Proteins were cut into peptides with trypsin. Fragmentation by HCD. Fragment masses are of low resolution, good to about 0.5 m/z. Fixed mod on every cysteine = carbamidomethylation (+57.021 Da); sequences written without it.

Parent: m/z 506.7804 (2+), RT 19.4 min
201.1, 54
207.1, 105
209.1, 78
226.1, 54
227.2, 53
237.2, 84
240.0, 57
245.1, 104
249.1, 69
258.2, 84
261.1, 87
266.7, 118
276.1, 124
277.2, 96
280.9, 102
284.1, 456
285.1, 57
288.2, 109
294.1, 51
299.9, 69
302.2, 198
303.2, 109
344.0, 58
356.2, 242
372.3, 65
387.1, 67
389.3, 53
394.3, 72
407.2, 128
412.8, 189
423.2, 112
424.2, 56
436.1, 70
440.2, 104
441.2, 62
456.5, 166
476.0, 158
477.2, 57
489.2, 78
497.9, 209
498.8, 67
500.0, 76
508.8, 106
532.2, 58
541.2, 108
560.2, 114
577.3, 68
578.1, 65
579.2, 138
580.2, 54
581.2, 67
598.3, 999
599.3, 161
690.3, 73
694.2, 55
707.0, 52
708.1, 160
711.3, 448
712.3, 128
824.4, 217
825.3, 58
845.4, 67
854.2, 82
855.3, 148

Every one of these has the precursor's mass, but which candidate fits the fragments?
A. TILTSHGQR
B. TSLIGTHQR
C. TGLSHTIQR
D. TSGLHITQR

The answer is B. The b and y ion matches total 3 for A, 11 for B, 4 for C and 5 for D.

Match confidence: near certain
Peak identities:
  284.1 b3-H2O
  302.2 b3
  303.2 y2
  412.8 y7++
  440.2 y3
  497.9 parent-H2O++
  541.2 y4
  581.2 y5-NH3
  598.3 y5
  599.3 y5 M+1
  694.2 y6-NH3
  711.3 y6
  712.3 y6 M+1
  824.4 y7
  825.3 y7 M+1